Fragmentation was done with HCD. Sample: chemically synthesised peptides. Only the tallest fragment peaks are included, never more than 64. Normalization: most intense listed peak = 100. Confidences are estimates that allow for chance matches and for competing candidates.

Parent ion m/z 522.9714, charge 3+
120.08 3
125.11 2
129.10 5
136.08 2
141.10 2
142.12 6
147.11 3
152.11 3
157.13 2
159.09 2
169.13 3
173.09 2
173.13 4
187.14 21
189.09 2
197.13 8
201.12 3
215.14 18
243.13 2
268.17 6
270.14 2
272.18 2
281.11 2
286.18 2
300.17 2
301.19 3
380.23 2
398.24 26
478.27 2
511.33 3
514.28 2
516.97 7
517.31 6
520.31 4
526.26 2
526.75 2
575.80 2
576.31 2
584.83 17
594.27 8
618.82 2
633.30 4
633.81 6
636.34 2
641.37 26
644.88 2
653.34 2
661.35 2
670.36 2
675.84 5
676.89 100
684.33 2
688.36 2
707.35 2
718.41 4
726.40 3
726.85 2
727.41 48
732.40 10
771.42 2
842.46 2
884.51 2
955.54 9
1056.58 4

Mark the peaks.
120.08  imm. F
129.10  y1-H2O+
147.11  y1+
173.09  int(TA)
187.14  a2+
197.13  b2-H2O+
215.14  b2+
243.13  int(LE)
268.17  b3-H2O+
286.18  b3+
301.19  y3+
380.23  y4-H2O+
398.24  y4+
511.33  y5+
516.97  prec-H2O+++
520.31  y9++
584.83  y10++
641.37  y11++
676.89  y12++
718.41  y13-H2O++
727.41  y13++
1056.58  b9+

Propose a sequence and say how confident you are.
{"LTALERPFQLPPGK": "almost certain, 99%"}

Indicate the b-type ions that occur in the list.
b2, b3 and b9.

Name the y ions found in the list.
y1, y3, y4, y5, y9, y10, y11, y12 and y13.